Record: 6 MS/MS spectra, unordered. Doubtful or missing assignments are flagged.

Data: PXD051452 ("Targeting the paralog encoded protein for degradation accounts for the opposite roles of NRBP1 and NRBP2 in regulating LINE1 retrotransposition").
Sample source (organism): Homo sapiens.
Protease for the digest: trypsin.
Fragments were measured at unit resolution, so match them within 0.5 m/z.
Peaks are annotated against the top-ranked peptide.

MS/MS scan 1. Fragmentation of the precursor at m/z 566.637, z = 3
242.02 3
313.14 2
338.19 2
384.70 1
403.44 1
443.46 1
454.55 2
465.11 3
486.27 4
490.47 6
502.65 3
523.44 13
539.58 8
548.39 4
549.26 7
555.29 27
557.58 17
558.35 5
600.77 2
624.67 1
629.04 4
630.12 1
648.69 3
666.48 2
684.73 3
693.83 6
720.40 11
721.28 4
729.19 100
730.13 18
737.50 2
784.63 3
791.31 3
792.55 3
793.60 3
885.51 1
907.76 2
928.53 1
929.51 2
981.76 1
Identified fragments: 720.40 is y6; 791.31 is y7 +A; 928.53 is y8 +H; 629.04 is y11 2+ +EKA; 729.19 is y13 2+ +AE; 242.02 is b2 +LQ; 313.14 is b3 +A; 721.28 is y6 13C
Call: LQAEEKAHAFAVQQK
Probability: 99%
Mods: none | Bond coverage: 6 of 14 | Protein match: Plectin (PLEC, Q15149) | Precursor neutral mass: 1696.889 Da | Stretches of unproven order: L1-Q2, E5-A7, F10-K15

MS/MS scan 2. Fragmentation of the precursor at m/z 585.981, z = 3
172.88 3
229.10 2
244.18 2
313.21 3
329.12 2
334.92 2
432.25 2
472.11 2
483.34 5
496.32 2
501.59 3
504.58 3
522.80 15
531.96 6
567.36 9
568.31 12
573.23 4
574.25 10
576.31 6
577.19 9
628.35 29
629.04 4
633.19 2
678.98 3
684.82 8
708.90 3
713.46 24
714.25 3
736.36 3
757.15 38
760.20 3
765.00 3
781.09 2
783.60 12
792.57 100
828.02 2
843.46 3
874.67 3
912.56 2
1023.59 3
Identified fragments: 628.35 is y11 2+; 684.82 is y12 2+ +I; 713.46 is y13 2+ +G; 757.15 is y14 2+ +S; 792.57 is y15 2+ +A; 244.18 is b3 +TAA; 329.12 is y3-H2O; 783.60 is y15-H2O 2+; 522.80 is y15-H2O 3+; 313.21 is b4-H2O; 483.34 is b6-H2O
Call: TAASGIPYHSEVPVSLK
Probability: 90%
Mods: none | Bond coverage: 5 of 16 | Precursor neutral mass: 1754.921 Da | Stretches of unproven order: T1-A2, P7-K17

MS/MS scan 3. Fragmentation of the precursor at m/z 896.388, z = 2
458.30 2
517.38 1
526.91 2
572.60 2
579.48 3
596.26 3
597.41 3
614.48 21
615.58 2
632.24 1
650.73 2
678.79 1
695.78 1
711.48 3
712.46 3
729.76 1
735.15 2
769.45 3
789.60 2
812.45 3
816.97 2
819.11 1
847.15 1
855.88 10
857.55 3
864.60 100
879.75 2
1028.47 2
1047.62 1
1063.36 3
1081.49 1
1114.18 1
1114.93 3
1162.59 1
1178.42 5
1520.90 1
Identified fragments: 614.48 is y5; 1063.36 is b12; 1178.42 is b13 +D; 596.26 is y5-H2O; 597.41 is y5-NH3; 711.48 is y6-H2O; 769.45 is b10-H2O; 615.58 is y5 13C
Call: GGSNGGSNVGM(ox)EDGERPR
Probability: 60%
Precursor neutral mass: 1790.761 Da

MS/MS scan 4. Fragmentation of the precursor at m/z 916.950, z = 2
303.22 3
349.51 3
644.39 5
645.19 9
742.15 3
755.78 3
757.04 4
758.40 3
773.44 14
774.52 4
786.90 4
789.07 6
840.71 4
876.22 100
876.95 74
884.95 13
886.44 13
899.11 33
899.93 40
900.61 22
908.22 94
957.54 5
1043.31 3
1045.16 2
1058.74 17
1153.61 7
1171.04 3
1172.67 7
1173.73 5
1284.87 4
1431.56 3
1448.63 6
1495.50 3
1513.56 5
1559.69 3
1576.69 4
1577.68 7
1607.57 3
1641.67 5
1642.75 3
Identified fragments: 303.22 is y2 +QR; 645.19 is y5 +NEV; 773.44 is y6 +Q; 886.44 is y7 +L; 957.54 is y8 +A; 1058.74 is y9 +T; 1172.67 is y10 +N; 1448.63 is y12 +M(ox)E; 1576.69 is y13 +Q; 789.07 is y13 2+; 876.22 is b7; 1559.69 is y13-NH3; 644.39 is b5-NH3; 758.40 is b6-NH3; 1043.31 is b9-NH3; 1513.56 is b13-NH3; 1641.67 is b14-NH3; 908.22 is parent-H2O 2+; 774.52 is y6 13C; 1173.73 is y10 13C; 1642.75 is b14-NH3 13C
Call: QKQM(ox)ENTALQNEVQR
Probability: 99%
Mods: oxidation on M4 | Bond coverage: 9 of 14 | Protein match: Thyroid receptor-interacting protein 11 (TRIP11, Q15643) | Precursor neutral mass: 1831.885 Da | Stretches of unproven order: Q1-K2, M4-E5, N11-V13, Q14-R15

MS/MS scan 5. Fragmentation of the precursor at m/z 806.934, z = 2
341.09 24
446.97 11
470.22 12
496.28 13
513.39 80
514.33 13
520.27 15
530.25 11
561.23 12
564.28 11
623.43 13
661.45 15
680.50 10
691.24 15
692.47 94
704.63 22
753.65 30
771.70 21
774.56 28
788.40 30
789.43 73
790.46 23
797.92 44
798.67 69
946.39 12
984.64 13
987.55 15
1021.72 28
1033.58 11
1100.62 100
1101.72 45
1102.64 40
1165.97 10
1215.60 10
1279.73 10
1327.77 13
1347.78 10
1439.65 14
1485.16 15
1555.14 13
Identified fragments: 691.24 is y6; 788.40 is y7 +P; 987.55 is y10 +AAG; 1100.62 is y11 +L; 1215.60 is y12 +D; 513.39 is b4; 1021.72 is b10; 496.28 is b4-NH3; 680.50 is b6-NH3; 797.92 is parent-H2O 2+; 514.33 is b4 13C; 1101.72 is y11 13C
Call: RLQDLAAGPVGSLC(cam)R
Probability: 99%
Mods: carbamidomethylation on C14 | Bond coverage: 6 of 14 | Protein match: Protein NCBP2AS2 (NCBP2AS2, Q69YL0) | Precursor neutral mass: 1611.853 Da | Stretches of unproven order: R1-Q3, A6-G8, G11-R15

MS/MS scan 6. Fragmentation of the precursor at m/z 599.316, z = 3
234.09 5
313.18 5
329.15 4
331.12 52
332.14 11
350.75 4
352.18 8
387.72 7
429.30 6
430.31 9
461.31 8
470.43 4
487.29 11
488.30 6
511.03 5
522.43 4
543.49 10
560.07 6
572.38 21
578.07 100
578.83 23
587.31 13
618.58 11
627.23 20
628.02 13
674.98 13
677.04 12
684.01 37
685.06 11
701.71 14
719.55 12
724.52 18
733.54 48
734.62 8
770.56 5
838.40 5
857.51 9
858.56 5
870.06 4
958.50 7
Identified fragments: 234.09 is y2 +SK; 331.12 is y3 +P; 430.31 is y4 +V; 543.49 is y5 +L; 770.56 is y7 +QV; 857.51 is y8 +S; 958.50 is y9 +T; 329.15 is b3 +RGD; 838.40 is b7; 470.43 is b8 2+ +T; 578.07 is b10 2+ +SQ; 627.23 is b11 2+ +V; 684.01 is b12 2+ +L; 733.54 is b13 2+ +V; 313.18 is y3-H2O; 461.31 is b8-H2O 2+; 618.58 is b11-H2O 2+; 674.98 is b12-H2O 2+; 724.52 is b13-H2O 2+; 858.56 is y8 13C
Call: RGDKYM(ox)ATSQVLVPSK
Probability: 99%
Mods: oxidation on M6 | Bond coverage: 9 of 15 | Precursor neutral mass: 1794.926 Da | Stretches of unproven order: R1-D3, K4-A7, S15-K16